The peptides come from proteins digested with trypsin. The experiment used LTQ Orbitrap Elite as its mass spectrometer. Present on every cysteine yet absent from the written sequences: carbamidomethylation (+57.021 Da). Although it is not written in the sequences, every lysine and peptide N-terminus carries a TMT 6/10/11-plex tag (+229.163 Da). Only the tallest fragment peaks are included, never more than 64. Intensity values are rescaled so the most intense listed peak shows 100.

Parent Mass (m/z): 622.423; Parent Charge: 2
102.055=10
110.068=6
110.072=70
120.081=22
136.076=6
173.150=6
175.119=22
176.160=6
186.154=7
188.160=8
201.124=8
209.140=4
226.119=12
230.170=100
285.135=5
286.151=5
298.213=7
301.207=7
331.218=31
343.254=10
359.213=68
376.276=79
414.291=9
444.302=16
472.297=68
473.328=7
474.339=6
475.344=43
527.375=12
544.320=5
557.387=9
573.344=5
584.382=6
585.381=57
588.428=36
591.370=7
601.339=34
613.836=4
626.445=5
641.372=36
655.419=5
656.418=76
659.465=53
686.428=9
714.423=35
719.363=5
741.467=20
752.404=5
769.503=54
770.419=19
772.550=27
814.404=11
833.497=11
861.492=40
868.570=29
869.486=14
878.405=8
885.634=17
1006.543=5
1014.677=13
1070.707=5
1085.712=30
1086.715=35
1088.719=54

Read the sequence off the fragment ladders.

For the precursor at m/z 622.423 in charge state 2+, the neutral mass is 1242.831 Da.

y series, C-terminal end first, starting from the mass of water plus a proton (19.018):
y1 376.276: +357.258 = K(+229.16)
y2 475.344: +99.068 = V
y3 588.428: +113.084 = L/I
y4 659.465: +71.037 = A
y5 772.550: +113.085 = L/I
y6 885.634: +113.084 = L/I
Going from the last y ion to the whole peptide (MH+): 358.20 = E with the terminal +229.16

Reading from the N-terminal end, the b series starts at a proton (1.007):
b1 359.213: +358.206 = E with the terminal +229.16
b2 472.297: +113.084 = L/I
b3 585.381: +113.084 = L/I
b4 656.418: +71.037 = A
b5 769.503: +113.085 = L/I
b6 868.570: +99.067 = V
From the last b ion to the whole peptide (MH+ - H2O): 357.26 = K(+229.16)

The peptide comes out as ELLALVK, calculated mass 1242.832 Da. The steps do not tell L from I, so the letters chosen there are not shown by the ladders.

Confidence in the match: 0.99
Ion assignments: E immonium 102.055, tag ion 230.170, int LLA 298.213, a1 331.218, b1 359.213, y1 376.276, a2 444.302, b2 472.297, y2 475.344, a3 557.387, b3 585.381, y3 588.428, b4 656.418, y4 659.465, b5 769.503, y5 772.550, b6 868.570, y6 885.634